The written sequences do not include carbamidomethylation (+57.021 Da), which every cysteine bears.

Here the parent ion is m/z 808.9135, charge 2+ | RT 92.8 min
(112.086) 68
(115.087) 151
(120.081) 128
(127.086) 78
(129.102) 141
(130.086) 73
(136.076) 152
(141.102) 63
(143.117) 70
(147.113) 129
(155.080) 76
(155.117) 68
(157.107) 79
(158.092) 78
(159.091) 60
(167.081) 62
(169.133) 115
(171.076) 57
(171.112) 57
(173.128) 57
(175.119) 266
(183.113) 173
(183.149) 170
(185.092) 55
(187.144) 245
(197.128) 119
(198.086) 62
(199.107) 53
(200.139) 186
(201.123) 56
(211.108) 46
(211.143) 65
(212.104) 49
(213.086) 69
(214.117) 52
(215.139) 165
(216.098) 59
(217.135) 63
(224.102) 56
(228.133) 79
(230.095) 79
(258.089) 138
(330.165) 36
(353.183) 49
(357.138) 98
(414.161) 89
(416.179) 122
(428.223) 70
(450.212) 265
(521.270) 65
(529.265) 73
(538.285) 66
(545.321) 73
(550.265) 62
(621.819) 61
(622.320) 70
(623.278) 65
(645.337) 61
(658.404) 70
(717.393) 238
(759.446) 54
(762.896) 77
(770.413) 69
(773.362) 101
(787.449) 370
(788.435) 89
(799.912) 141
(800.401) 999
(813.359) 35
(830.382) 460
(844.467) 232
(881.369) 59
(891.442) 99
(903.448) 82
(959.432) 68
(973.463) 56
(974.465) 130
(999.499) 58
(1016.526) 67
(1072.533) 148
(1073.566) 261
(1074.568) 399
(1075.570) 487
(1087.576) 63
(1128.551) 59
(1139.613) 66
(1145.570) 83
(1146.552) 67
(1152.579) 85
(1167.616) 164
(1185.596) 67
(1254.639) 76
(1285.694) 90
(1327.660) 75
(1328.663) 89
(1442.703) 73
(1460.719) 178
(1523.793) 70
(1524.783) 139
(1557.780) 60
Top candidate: RFQILEGPPESMGR (0.99)
Error: -1.0 ppm
Share of listed intensity explained: 36%
Cleavages seen: 9 of 13
From protein: Rab GDP dissociation inhibitor alpha (Gdi1, P50396)
Taxon: Mus musculus
Precursor neutral mass: 1615.812 Da
Order taken from the database: F2-Q3, P8-E10, M12-G13
Annotation: 112.09 is immonium R-NH3; 120.08 is immonium F; 157.11 is y1-H2O+; 158.09 is y1-NH3+; 175.12 is y1+; 450.21 is y4+; 545.32 is b4+; 658.40 is b5+; 759.45 is a6+; 770.41 is b6-NH3+; 773.36 is y7+; 787.45 is b6+; 799.91 is precursor-H2O++; 800.40 is precursor-NH3++; 813.36 is y8-NH3+; 830.38 is y8+; 844.47 is b7+; 959.43 is y9+; 1139.61 is a10+; 1167.62 is b10+; 1185.60 is y11+; 1254.64 is b11+; 1442.70 is b13+; 1460.72 is y13+

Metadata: Derived from Mus musculus. Recorded for this sample: genotype: wild type. The sample was digested using trypsin. Data were collected with HCD fragmentation on Q Exactive Plus.